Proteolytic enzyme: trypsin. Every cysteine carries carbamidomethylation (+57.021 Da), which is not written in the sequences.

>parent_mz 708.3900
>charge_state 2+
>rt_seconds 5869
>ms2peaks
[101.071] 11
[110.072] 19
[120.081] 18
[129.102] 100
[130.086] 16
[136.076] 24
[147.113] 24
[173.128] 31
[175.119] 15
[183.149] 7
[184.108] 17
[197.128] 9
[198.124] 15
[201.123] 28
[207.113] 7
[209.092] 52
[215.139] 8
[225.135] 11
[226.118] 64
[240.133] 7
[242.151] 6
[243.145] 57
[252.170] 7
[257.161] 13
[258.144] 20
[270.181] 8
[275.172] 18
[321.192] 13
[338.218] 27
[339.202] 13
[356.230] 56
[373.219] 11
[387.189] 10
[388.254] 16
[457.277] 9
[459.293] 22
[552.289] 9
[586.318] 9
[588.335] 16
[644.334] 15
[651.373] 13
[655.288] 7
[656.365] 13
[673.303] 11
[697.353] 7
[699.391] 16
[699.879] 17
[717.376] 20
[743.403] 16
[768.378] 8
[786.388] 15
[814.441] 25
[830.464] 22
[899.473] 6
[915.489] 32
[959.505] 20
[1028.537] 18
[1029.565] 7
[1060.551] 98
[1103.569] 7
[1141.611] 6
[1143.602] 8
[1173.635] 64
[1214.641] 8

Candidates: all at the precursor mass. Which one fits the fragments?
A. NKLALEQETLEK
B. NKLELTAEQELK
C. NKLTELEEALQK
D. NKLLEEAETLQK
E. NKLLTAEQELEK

Select C (NKLTELEEALQK).

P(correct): 99%
Marked peaks: immonium Q = 101.071; y1-H2O+ = 129.102; y1-NH3+ = 130.086; y1+ = 147.113; internal LT-H2O = 197.128; internal LT = 215.139; b2-H2O+ = 225.135; b2-NH3+ = 226.118; internal LQ = 242.151; b2+ = 243.145; y2-H2O+ = 257.161; y2-NH3+ = 258.144; y2+ = 275.172; b3-H2O+ = 338.218; b3-NH3+ = 339.202; b3+ = 356.230; y3+ = 388.254; b4+ = 457.277; y4+ = 459.293; b5+ = 586.318; y5+ = 588.335; y11++ = 651.373; precursor-NH3++ = 699.879; y6+ = 717.376; y7+ = 830.464; y8+ = 959.505; y9+ = 1060.551; b10+ = 1141.611; y10+ = 1173.635